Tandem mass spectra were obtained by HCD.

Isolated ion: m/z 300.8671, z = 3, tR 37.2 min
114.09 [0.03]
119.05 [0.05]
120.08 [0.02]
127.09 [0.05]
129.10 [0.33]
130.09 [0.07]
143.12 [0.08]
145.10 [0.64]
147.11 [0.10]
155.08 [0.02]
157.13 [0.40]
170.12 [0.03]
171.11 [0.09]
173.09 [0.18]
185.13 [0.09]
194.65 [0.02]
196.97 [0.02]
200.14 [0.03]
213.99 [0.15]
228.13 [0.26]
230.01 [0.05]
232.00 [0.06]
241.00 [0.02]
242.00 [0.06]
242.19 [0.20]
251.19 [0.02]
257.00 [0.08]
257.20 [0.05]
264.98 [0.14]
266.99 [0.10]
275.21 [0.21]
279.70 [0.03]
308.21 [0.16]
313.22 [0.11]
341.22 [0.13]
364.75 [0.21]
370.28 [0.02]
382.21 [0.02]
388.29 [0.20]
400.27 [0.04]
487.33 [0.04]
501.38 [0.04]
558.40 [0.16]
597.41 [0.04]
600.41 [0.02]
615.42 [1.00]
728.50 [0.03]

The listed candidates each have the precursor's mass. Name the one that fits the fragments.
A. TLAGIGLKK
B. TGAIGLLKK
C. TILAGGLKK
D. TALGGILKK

D. Per candidate, the matched b and y ions number 9 for A, 9 for B, 5 for C and 14 for D.

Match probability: 0.99
Peak identities: 129.10 (y1-H2O), 130.09 (y1-NH3), 143.12 (int. LG-CO), 145.10 (a2), 147.11 (y1), 155.08 (b2-H2O), 157.13 (int. AL-CO), 171.11 (int. LG), 173.09 (b2), 185.13 (int. AL), 194.65 (y3++), 228.13 (int. LGG), 242.19 (int. LK), 251.19 (y4++), 257.20 (y2-H2O), 275.21 (y2), 279.70 (y5++), 308.21 (y6++), 341.22 (int. LGGI), 364.75 (y7++), 370.28 (y3-H2O), 382.21 (b5-H2O), 388.29 (y3), 400.27 (y8++), 501.38 (y4), 558.40 (y5), 615.42 (y6), 728.50 (y7)